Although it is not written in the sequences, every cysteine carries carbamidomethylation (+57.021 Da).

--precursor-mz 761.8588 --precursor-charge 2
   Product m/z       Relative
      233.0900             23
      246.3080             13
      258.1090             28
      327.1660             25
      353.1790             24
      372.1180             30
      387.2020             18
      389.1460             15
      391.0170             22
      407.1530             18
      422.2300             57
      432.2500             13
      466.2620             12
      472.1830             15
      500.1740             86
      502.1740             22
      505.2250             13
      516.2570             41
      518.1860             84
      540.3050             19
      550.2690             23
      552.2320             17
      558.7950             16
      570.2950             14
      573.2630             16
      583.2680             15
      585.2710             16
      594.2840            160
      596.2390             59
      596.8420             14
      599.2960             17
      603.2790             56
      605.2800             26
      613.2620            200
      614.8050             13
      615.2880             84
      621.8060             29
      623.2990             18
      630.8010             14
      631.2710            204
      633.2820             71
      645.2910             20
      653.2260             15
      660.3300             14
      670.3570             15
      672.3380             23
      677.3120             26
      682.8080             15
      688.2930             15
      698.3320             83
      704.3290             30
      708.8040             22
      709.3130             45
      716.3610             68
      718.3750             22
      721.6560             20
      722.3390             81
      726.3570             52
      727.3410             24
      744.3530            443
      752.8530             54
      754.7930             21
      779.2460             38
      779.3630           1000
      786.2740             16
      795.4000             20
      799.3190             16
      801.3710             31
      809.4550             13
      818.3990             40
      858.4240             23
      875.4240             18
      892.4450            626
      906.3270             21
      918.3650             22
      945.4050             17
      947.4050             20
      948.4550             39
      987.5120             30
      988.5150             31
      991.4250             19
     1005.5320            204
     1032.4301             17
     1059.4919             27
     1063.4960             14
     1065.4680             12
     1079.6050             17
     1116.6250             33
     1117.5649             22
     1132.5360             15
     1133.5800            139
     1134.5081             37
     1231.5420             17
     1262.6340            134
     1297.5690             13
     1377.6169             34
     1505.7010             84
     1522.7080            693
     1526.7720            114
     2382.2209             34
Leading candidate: EMEQLLGQGDFQK
Conf.: secure, 99%
Mods: none; Formula: C65H103N17O23S; Matched intensity: 70%; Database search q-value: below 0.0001; Protein match: Pex19-domain-containing protein (PDIGIT_LOCUS11522, A0A9W4UMG3); Protein positions: 91-103; Species: Periconia digitata; Stretches of unproven order: E1-M2, G9-D10, F11-K13
Peak assignments: y7 at 779.3630, p at 1522.7080, y8 at 892.4450, b6 at 744.3530, b5 at 631.2710, y9 at 1005.5320, b5-H2O at 613.2620, y5 at 594.2840, y10 at 1133.5800, y11 at 1262.6340, b4-H2O at 500.1740, b4 at 518.1860, y6 at 722.3390, a6 at 716.3610, y3 at 422.2300, a5 at 603.2790, p-H2O^2 at 752.8530, y9-NH3 at 988.5150, b7 at 801.3710, y6-H2O at 704.3290, y9-H2O at 987.5120, b3-H2O at 372.1180, a2 at 233.0900, y11-NH3^2 at 623.2990, y8-NH3 at 875.4240, int MEQ at 389.1460

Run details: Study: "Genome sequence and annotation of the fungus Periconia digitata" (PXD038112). Derived from Periconia digitata. Digestion of the proteins employed trypsin. The data come from timsTOF Pro.